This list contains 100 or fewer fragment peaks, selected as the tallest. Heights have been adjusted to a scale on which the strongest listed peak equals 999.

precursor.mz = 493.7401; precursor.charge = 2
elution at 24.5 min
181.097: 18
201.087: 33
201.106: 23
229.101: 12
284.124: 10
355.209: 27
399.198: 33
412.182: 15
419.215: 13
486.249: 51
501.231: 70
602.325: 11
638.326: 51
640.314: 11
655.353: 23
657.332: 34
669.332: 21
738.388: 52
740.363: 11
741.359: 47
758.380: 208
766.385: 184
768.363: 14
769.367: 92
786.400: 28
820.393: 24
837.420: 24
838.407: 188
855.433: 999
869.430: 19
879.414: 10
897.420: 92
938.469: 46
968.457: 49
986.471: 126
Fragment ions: y5 501.231, y6 657.332, y7 758.380, y8 855.433, b2 229.101, b4 486.249, b7 769.367, b8 897.420, y2-NH3 201.087, y7-H2O 740.363, y7-NH3 741.359, y8-H2O 837.420, y8-NH3 838.407, y8-H2O++ 419.215, b8-H2O 879.414, a2 201.106, a8 869.430, prec 986.471, int. PGE 284.124, int. PTR 355.209, int. PGEQ 412.182, int. PTRPGE 638.326
Putative peptide: MPTRPGEQA
Chance of being right: 0.99
Theoretical neutral mass: 985.4651 Da
Precursor error: +0.5 ppm
Bond coverage: 6 of 8
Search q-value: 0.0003
Taxon: Homo sapiens
Observed mass: 985.466 Da
Order not fixed by the main ion series: P5-E7

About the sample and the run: Sample source (organism): Homo sapiens. Conditions of this sample: material: primary tumor tissue (colon); clinical group: colorectal adenocarcinoma; extract: HLA class I peptides (W6/32 immunoprecipitation). The experiment did not involve protease digestion of the sample. Mass spectrometer used: Orbitrap Ascend.